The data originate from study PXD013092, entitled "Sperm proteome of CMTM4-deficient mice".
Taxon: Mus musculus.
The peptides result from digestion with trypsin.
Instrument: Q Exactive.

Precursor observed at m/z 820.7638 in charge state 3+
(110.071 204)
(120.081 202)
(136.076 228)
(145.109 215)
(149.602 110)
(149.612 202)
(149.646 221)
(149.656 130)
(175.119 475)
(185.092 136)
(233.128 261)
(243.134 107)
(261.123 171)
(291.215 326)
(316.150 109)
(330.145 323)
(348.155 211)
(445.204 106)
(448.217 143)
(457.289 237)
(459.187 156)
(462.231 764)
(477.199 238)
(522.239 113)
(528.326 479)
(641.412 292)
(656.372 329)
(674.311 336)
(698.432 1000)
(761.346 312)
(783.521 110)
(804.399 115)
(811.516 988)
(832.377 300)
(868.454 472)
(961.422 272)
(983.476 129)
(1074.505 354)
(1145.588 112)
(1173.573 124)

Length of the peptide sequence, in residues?
Length: 22 residues.

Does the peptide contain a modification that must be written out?
Yep: an iTRAQ 4-plex tag on the N-terminus.

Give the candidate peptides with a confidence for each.
- [+144.1021]-LAQALGLPYSEVIEASPDGTER (confidence 99%)

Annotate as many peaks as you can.
175.12 y1, 462.23 y4, 674.31 y6, 761.35 y7, 832.38 y8, 961.42 y9, 1074.51 y10, 1173.57 y11, 457.29 b3, 528.33 b4, 641.41 b5, 698.43 b6, 811.52 b7, 445.20 y4-NH3, 783.52 a7, 185.09 internal-SP, 233.13 internal-PY-CO, 243.13 internal-IE, 261.12 internal-PY, 316.15 internal-SEV, 330.15 internal-PYS-H2O, 348.16 internal-PYS, 477.20 internal-PYSE, 136.08 immonium Y, 145.11 whole tag

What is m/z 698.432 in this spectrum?
m/z 698.432 = b6; the first 6 residues (LAQALG), charge 1+.